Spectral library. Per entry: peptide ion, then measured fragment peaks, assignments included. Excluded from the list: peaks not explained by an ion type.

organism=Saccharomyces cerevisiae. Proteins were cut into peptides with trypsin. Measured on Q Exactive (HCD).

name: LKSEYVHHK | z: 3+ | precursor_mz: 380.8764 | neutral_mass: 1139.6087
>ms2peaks
moz 84.045 | h 4 | id immonium E-H2O; moz 84.082 | h 47 | id immonium K-NH3; moz 86.097 | h 70 | id immonium L/I; moz 102.056 | h 5 | id immonium E; moz 110.072 | h 18 | id immonium H; moz 129.103 | h 100 | id y1-H2O
moz 130.087 | h 13 | id y1-NH3; moz 136.076 | h 40 | id immonium Y; moz 147.113 | h 31 | id y1; moz 189.087 | h 12 | id int(SE-CO); moz 217.082 | h 11 | id int(SE); moz 266.161 | h 7 | id y2-H2O
moz 275.125 | h 5 | id int(HH); moz 284.171 | h 10 | id y2; moz 342.186 | h 4 | id y5(2+); moz 374.874 | h 4 | id precursor-H2O(3+); moz 421.231 | h 9 | id y3; moz 441.216 | h 9 | id y7-H2O(2+)
moz 450.223 | h 21 | id y7(2+); moz 505.264 | h 5 | id y8-H2O(2+); moz 514.271 | h 14 | id y8(2+); moz 520.299 | h 5 | id y4; moz 683.362 | h 9 | id y5; moz 881.425 | h 3 | id y7-H2O
moz 899.443 | h 6 | id y7
//
Assignment confidence: 0.99

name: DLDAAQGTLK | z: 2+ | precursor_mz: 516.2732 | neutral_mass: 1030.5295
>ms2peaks
moz 84.082 | h 11 | id immonium K-NH3; moz 86.097 | h 94 | id immonium L/I; moz 88.040 | h 7 | id a1; moz 101.072 | h 3 | id immonium Q; moz 129.103 | h 16 | id y1-H2O; moz 130.087 | h 5 | id y1-NH3
moz 147.113 | h 12 | id y1; moz 159.077 | h 3 | id int(GT); moz 187.072 | h 3 | id int(DA); moz 201.124 | h 100 | id a2; moz 229.119 | h 26 | id b2; moz 260.197 | h 4 | id y2
moz 344.145 | h 9 | id b3; moz 361.246 | h 2 | id y3; moz 418.265 | h 8 | id y4; moz 529.297 | h 3 | id y5-NH3; moz 546.325 | h 5 | id y5; moz 617.362 | h 16 | id y6
moz 688.399 | h 16 | id y7; moz 803.430 | h 40 | id y8
//
Assignment confidence: 0.99

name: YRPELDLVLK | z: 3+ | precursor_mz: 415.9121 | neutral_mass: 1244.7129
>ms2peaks
moz 102.056 | h 24 | id immonium E; moz 129.103 | h 63 | id y1-H2O; moz 130.087 | h 41 | id y1-NH3; moz 136.076 | h 41 | id immonium Y; moz 147.113 | h 98 | id y1; moz 185.165 | h 24 | id int(LV-CO)
moz 201.124 | h 26 | id int(LD-CO); moz 213.160 | h 15 | id int(LV); moz 229.119 | h 25 | id int(LD); moz 260.197 | h 81 | id y2; moz 303.146 | h 48 | id b2-NH3; moz 320.172 | h 38 | id b2
moz 328.187 | h 22 | id int(DLV); moz 359.266 | h 45 | id y3; moz 472.350 | h 35 | id y4; moz 518.269 | h 15 | id a4; moz 546.268 | h 100 | id b4; moz 587.378 | h 42 | id y5
moz 659.352 | h 16 | id b5; moz 774.378 | h 51 | id b6
//
Assignment confidence: 0.99

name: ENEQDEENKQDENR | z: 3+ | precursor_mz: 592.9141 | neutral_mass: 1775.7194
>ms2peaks
moz 226.083 | h 52 | id b2-H2O; moz 244.093 | h 23 | id b2; moz 289.162 | h 28 | id y2; moz 355.126 | h 31 | id b3-H2O; moz 418.204 | h 28 | id y3; moz 452.220 | h 29 | id y7(2+)
moz 507.734 | h 22 | id y8-H2O(2+); moz 516.738 | h 20 | id y8(2+); moz 533.232 | h 50 | id y4; moz 572.255 | h 29 | id y9-H2O(2+); moz 581.263 | h 40 | id y9(2+); moz 630.262 | h 25 | id y10-NH3(2+)
moz 638.774 | h 100 | id y10(2+); moz 661.290 | h 52 | id y5; moz 693.800 | h 24 | id y11-H2O(2+); moz 694.292 | h 63 | id y11-NH3(2+); moz 702.802 | h 39 | id y11(2+); moz 758.321 | h 35 | id y12-H2O(2+)
moz 767.326 | h 45 | id y12(2+)
//
Assignment confidence: 0.99